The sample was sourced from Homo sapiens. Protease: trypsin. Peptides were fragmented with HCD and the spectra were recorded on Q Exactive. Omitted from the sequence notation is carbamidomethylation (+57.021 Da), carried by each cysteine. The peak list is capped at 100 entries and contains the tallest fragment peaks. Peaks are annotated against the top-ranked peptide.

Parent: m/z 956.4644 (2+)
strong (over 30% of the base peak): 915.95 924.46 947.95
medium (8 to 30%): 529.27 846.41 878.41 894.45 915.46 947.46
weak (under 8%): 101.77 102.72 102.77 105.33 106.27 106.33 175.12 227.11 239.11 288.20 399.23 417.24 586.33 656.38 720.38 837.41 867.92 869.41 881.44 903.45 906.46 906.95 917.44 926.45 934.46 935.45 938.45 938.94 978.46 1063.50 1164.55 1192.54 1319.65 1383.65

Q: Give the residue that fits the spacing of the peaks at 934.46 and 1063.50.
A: Spacing 129.04 -> glutamate (E), residue mass 129.04.

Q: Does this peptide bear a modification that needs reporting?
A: Yes, specifically oxidation on M11.

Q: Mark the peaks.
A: {"y1 +R": 175.12, "y2 +L": 288.20, "y3 +E": 417.24, "y5 +M(ox)R": 720.38, "y7 +EE": 978.46, "y10 +LYE": 1383.65, "b5": 529.27, "b8 +LYE": 934.46, "b9 +E": 1063.50, "b10 +E": 1192.54, "b14^2": 869.41, "y3-H2O": 399.23, "y5-CH4SO": 656.38, "y10-CH4SO": 1319.65, "b2-NH3": 227.11, "b8-NH3": 917.44, "a10": 1164.55, "precursor-CH4SO^2": 924.46, "precursor-H2O^2": 947.46, "precursor-NH3^2": 947.95}

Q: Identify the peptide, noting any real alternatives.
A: SRLGDLYEEEM(ox)RELR, probability 99%

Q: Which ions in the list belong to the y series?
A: y1, y2, y3, y5, y7 and y10.

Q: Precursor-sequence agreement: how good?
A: The deviation from the calculated m/z of 956.4651 is -0.7 ppm.